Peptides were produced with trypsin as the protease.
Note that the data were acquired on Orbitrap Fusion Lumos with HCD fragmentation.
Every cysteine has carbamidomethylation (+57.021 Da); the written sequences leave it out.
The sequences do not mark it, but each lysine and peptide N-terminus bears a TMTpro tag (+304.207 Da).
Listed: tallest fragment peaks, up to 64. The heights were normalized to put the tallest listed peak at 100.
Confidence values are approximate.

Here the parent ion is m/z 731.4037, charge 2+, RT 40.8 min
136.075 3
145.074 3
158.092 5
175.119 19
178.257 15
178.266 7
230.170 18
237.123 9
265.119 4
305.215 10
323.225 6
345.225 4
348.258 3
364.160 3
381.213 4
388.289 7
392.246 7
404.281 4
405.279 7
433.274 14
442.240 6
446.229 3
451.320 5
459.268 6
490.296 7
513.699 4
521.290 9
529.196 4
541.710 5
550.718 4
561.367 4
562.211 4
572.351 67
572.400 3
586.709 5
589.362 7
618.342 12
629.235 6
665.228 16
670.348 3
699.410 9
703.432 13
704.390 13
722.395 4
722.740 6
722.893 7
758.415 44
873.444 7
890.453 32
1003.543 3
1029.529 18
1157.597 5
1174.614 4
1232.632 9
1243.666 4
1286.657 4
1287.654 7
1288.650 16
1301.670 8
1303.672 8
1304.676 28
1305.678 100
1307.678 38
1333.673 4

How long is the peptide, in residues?
It contains 11 residues.

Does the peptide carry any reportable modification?
No, none to report.

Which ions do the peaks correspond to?
572.351 y5
758.415 y7
890.453 b6
175.119 y1
1029.529 y10
433.274 b1
704.390 b4
305.215 whole tag
589.362 b3
490.296 b2
405.279 a1
722.893 precursor-NH3++
873.444 y8
459.268 y4
442.240 y4-NH3
158.092 y1-NH3
1174.614 b9
722.395 precursor-H2O++
345.225 y3
561.367 a3
670.348 y6-NH3
1003.543 b7

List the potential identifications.
QGVDADINGLR
Confidence: secure, 99%
Alternatives: none

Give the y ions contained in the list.
y1, y3, y4, y5, y7, y8 and y10.